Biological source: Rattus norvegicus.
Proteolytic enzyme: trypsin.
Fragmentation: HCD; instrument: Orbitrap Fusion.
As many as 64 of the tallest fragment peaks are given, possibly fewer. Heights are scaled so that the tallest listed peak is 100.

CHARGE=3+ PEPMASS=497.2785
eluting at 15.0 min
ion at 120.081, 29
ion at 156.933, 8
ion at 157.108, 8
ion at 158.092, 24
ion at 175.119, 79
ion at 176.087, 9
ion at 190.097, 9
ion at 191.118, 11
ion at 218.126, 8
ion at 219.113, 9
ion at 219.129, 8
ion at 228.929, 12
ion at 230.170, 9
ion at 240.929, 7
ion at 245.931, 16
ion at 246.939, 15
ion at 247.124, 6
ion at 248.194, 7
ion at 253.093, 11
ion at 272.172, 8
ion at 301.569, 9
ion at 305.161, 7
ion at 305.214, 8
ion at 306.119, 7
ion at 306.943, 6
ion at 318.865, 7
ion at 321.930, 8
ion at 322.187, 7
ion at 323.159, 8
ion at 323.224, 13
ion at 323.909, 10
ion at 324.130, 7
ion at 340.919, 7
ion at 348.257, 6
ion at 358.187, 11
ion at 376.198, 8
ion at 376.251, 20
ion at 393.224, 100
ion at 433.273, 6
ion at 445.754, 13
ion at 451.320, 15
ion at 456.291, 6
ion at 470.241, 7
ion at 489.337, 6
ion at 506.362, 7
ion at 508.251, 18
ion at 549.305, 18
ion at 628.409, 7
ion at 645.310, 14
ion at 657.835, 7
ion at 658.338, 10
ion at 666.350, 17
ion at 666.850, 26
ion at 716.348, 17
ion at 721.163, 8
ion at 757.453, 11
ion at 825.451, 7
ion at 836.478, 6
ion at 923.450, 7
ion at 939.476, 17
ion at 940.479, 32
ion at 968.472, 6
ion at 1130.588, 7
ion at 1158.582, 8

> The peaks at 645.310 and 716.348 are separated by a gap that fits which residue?
Measured gap 71.038 versus residue mass 71.037: a match to alanine (A).

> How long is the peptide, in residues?
10 residues long.

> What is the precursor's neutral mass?
Result 1488.814 Da; calc: (m/z − 1.00728) × 3.

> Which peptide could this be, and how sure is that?
[TMTpro]-ALREAHDAFR - 99%

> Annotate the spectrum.
120.08: Imm-F, 157.11: y1-H2O, 158.09: y1-NH3, 175.12: y1, 191.12: internal AF-CO, 219.11: internal AF, 253.09: internal HD, 305.16: y2-NH3, 305.21: intact tag, 322.19: y2, 323.16: y5++, 323.22: b3++, 324.13: internal AHD, 348.26: a1, 376.20: y3-NH3, 376.25: b1, 393.22: y3, 489.34: b2, 508.25: y4, 549.31: b7++, 628.41: b3-NH3, 645.31: y5, 716.35: y6, 757.45: b4-NH3